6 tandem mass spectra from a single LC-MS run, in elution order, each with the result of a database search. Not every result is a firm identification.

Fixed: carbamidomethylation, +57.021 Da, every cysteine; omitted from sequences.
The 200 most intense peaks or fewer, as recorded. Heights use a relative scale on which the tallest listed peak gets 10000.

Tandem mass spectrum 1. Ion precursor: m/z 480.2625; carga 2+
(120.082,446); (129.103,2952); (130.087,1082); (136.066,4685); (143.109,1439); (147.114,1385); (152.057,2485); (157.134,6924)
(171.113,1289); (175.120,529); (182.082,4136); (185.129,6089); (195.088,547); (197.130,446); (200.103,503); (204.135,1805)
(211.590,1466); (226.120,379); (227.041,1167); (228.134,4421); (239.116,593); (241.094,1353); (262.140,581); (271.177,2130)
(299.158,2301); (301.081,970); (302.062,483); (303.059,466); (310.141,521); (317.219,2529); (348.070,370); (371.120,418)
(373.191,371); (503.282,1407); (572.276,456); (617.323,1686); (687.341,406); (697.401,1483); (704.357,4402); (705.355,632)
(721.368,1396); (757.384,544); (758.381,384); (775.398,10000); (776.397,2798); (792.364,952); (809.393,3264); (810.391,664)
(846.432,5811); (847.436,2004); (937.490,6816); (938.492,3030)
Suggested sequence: LAASNGELGK (prob. 0.99)
Fragment ions:
- 129.103: y1-H2O
- 130.087: y1-NH3
- 147.114: y1
- 157.134: a2
- 171.113: int. LG
- 185.129: b2
- 204.135: y2
- 317.219: y3
- 503.282: y5
- 617.323: y6
- 704.357: y7
- 705.355: y7 isotope
- 757.384: y8-H2O
- 758.381: y8-H2O isotope
- 775.398: y8
- 776.397: y8 isotope
- 846.432: y9
- 847.436: y9 isotope

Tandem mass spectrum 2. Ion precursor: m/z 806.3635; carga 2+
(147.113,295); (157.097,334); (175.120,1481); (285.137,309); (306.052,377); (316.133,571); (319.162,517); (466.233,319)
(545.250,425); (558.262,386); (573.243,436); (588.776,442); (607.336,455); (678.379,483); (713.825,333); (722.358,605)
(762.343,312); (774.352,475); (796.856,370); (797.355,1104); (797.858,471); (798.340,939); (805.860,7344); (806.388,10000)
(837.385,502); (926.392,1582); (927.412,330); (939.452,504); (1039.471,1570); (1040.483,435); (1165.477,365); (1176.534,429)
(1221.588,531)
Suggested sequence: YSNAHIQWCYNR (prob. 0.90)
Fragment ions:
- 175.120: y1
- 545.250: a5
- 573.243: b5
- 588.776: y8²⁺
- 797.355: p-H2O²⁺
- 797.858: p-H2O²⁺ isotope
- 798.340: y5
- 926.392: y6
- 1039.471: y7
- 1040.483: y7 isotope
- 1176.534: y8

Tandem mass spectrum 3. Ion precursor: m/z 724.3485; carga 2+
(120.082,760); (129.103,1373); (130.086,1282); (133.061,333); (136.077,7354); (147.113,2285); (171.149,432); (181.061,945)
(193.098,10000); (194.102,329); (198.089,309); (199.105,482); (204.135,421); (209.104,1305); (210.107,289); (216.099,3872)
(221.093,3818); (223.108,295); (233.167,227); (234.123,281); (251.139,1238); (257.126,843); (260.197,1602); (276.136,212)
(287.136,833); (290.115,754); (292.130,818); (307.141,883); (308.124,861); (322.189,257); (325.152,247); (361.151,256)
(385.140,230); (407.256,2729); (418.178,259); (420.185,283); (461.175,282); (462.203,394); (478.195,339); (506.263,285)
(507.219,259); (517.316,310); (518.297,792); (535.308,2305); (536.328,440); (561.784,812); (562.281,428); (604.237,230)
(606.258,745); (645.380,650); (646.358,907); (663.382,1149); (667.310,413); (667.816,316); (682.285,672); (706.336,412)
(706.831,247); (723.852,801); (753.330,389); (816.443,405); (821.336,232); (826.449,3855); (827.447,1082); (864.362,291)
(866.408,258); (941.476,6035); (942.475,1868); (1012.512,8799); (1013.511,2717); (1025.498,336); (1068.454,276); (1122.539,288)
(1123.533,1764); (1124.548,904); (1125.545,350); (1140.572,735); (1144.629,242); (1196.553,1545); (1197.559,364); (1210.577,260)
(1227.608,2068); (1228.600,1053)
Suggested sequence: GYSQADYQQFLK (prob. 0.99)
Fragment ions:
- 120.082: immonium F
- 129.103: y1-H2O
- 130.086: y1-NH3
- 136.077: immonium Y
- 147.113: y1
- 193.098: a2
- 194.102: a2 isotope
- 198.089: int. SQ-H2O
- 216.099: int. SQ
- 221.093: b2
- 257.126: int. QQ
- 260.197: y2
- 276.136: int. QF
- 287.136: int. SQA
- 290.115: b3-H2O
- 292.130: int. YQ
- 308.124: b3
- 478.195: int. QADY
- 507.219: b5
- 517.316: y4-H2O
- 518.297: y4-NH3
- 561.784: y9-H2O²⁺
- 562.281: y9-H2O²⁺ isotope
- 604.237: b6-H2O
- 646.358: y5-NH3
- 663.382: y5
- 826.449: y6
- 827.447: y6 isotope
- 941.476: y7
- 942.475: y7 isotope
- 1012.512: y8
- 1013.511: y8 isotope
- 1140.572: y9
- 1210.577: y10-NH3
- 1227.608: y10

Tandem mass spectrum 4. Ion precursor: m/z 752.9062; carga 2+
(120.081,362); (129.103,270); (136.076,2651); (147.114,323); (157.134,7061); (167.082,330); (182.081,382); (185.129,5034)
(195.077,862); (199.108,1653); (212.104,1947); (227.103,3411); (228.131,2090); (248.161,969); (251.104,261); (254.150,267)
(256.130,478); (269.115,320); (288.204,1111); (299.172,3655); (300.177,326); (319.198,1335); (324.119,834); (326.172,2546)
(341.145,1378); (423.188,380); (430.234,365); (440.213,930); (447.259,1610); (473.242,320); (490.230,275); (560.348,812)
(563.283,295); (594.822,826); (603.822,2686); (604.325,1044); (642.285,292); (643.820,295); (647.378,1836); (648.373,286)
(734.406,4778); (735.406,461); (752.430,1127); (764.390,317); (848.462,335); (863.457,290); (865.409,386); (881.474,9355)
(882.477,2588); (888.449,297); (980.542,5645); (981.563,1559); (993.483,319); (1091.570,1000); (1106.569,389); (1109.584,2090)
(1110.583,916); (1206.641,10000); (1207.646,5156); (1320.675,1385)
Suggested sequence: AINPEVFSSLQATK (prob. 0.99)
Fragment ions:
- 120.081: immonium F
- 129.103: y1-H2O
- 147.114: y1
- 157.134: a2
- 185.129: b2
- 199.108: int. PE-CO
- 212.104: int. NP
- 227.103: int. PE
- 248.161: y2
- 299.172: b3
- 300.177: b3 isotope
- 319.198: y3
- 326.172: int. PEV
- 341.145: int. NPE
- 430.234: y4-NH3
- 440.213: int. NPEV
- 447.259: y4
- 473.242: int. PEVF
- 560.348: y5
- 594.822: y11-H2O²⁺
- 603.822: y11²⁺
- 604.325: y11²⁺ isotope
- 647.378: y6
- 734.406: y7
- 735.406: y7 isotope
- 863.457: y8-H2O
- 881.474: y8
- 882.477: y8 isotope
- 980.542: y9
- 1091.570: y10-H2O
- 1109.584: y10
- 1110.583: y10 isotope
- 1206.641: y11
- 1207.646: y11 isotope
- 1320.675: y12

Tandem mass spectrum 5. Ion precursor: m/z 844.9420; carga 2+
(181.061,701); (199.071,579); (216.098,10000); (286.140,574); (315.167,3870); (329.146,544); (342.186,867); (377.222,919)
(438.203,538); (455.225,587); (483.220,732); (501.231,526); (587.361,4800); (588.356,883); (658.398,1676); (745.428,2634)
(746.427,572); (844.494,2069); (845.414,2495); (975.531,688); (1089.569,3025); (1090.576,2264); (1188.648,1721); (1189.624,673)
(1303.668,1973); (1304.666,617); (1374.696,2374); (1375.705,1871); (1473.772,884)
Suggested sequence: SQVADVNMVSAPIMVK (prob. 0.99)
Fragment ions:
- 199.071: b2-NH3
- 216.098: b2
- 286.140: int. VAD
- 315.167: b3
- 329.146: int. DVN
- 342.186: int. PIM
- 377.222: y3
- 483.220: b5-H2O
- 501.231: b5
- 587.361: y5
- 658.398: y6
- 745.428: y7
- 746.427: y7 isotope
- 975.531: y9
- 1089.569: y10
- 1090.576: y10 isotope
- 1188.648: y11
- 1303.668: y12
- 1304.666: y12 isotope
- 1374.696: y13
- 1375.705: y13 isotope
- 1473.772: y14

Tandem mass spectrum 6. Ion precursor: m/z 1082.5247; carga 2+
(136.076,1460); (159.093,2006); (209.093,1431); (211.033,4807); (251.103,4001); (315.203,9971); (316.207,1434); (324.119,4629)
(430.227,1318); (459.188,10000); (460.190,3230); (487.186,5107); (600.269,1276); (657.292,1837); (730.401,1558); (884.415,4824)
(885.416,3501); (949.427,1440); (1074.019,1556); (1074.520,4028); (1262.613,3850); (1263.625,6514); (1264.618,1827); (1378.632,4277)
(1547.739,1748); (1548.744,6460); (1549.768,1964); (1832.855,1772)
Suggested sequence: QPDYLGIDPYSWWIDPAK (prob. 0.60) / other (prob. 0.40)
Fragment ions:
- 136.076: immonium Y
- 159.093: immonium W
- 209.093: b2-NH3
- 251.103: int. YS
- 315.203: y3
- 316.207: y3 isotope
- 324.119: b3-NH3
- 430.227: y4
- 487.186: b4-NH3
- 600.269: b5-NH3
- 657.292: b6-NH3
- 884.415: b8-H2O
- 885.416: b8-H2O isotope
- 1074.019: p-NH3²⁺
- 1262.613: y10
- 1547.739: y13

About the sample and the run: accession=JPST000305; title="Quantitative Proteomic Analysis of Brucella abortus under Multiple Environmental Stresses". Sample source (organism): Brucella abortus. Conditions of this sample: strain: 104-M; material: cells. Peptides were produced with trypsin as the protease. Instrument of acquisition: Q Exactive.